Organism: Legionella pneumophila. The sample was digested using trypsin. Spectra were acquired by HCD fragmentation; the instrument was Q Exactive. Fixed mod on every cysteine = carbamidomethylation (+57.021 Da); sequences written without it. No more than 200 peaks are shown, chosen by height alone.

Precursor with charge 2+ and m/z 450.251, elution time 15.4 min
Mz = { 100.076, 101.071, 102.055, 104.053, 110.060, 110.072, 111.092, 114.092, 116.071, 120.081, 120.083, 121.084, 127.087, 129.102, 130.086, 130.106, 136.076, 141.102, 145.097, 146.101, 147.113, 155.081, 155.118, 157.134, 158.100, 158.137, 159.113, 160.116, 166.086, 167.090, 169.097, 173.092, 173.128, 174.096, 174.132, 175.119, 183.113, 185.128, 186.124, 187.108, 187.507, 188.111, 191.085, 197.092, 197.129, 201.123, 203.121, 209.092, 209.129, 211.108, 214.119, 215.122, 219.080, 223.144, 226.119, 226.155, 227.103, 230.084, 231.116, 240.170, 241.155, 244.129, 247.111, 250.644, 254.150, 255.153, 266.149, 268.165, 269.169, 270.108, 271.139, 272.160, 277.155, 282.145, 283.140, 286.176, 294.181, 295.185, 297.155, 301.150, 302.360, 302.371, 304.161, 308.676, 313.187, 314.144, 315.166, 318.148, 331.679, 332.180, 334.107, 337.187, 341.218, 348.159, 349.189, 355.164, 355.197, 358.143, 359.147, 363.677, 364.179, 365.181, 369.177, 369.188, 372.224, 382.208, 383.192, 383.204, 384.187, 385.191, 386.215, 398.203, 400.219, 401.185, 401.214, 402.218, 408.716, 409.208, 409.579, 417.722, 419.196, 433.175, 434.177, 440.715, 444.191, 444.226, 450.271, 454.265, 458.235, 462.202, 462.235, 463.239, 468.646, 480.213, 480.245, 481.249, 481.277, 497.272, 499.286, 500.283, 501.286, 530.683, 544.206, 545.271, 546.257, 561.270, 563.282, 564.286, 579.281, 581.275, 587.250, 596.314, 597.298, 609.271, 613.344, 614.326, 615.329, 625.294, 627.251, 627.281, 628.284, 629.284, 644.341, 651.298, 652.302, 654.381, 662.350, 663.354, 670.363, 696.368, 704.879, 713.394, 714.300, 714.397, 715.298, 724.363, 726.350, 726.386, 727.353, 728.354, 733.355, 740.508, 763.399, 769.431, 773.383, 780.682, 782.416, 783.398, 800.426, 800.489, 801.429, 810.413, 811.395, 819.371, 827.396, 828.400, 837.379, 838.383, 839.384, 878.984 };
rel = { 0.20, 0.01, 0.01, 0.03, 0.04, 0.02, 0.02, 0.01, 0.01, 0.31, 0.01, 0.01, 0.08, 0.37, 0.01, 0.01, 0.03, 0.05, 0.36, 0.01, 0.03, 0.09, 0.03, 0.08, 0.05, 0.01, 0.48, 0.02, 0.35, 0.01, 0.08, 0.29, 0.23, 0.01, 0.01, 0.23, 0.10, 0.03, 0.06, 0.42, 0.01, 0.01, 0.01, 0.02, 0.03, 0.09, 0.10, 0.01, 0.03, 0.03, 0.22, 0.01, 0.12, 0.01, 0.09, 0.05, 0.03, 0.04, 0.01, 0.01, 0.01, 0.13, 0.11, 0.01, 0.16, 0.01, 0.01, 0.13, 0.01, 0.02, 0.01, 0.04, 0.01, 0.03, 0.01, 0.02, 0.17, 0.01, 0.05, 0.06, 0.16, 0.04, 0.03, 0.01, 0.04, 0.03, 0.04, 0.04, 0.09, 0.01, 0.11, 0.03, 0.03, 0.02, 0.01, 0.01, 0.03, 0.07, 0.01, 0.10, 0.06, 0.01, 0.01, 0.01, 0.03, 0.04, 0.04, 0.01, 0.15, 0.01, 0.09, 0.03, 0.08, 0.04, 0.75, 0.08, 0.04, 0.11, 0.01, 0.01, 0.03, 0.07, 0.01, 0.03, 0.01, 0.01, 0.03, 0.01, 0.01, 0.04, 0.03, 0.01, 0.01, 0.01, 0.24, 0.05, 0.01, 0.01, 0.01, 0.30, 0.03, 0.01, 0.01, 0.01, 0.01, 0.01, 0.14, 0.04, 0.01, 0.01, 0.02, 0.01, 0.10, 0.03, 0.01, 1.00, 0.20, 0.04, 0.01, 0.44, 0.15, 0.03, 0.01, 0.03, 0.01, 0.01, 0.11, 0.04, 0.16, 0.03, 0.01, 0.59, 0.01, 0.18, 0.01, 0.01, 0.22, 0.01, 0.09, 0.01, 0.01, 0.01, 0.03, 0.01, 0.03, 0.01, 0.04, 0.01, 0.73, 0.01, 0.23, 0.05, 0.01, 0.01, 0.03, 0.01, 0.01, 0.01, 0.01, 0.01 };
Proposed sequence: VSVNVPER
Posterior probability: 99%
Also possible: n/a
Modifications: none
Elemental formula: C38H66N12O13
Bonds covered: 7 of 7
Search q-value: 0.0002
Order not shown by the fragments: none
Annotation: imm(E) at 102.055 | a2 at 159.113 | a2 13C at 160.116 | b2-H2O at 169.097 | y1 at 175.119 | VN-CO internal at 186.124 | b2 at 187.108 | b2 13C at 188.111 | VP internal at 197.129 | PE-H2O internal at 209.092 | VN internal at 214.119 | VN internal 13C at 215.122 | PE internal at 227.103 | y4(2+) at 250.644 | b3-H2O at 268.165 | b3-H2O 13C at 269.169 | SVN-H2O internal at 283.140 | b3 at 286.176 | SVN internal at 301.150 | y2 at 304.161 | VNV internal at 313.187 | a4 at 372.224 | b4-H2O at 382.208 | b4-NH3 at 383.192 | y3-H2O at 383.204 | y3-NH3 at 384.187 | y3-NH3 13C at 385.191 | b4 at 400.219 | y3 at 401.214 | y3 13C at 402.218 | b5-H2O at 481.277 | b5 at 499.286 | y4 at 500.283 | y4 13C at 501.286 | y5-H2O at 596.314 | y5-NH3 at 597.298 | y5 at 614.326 | y5 13C at 615.329 | y6-NH3 at 696.368 | y6 at 713.394 | y6 13C at 714.397 | y7-H2O at 782.416 | y7-NH3 at 783.398 | y7 at 800.426 | y7 13C at 801.429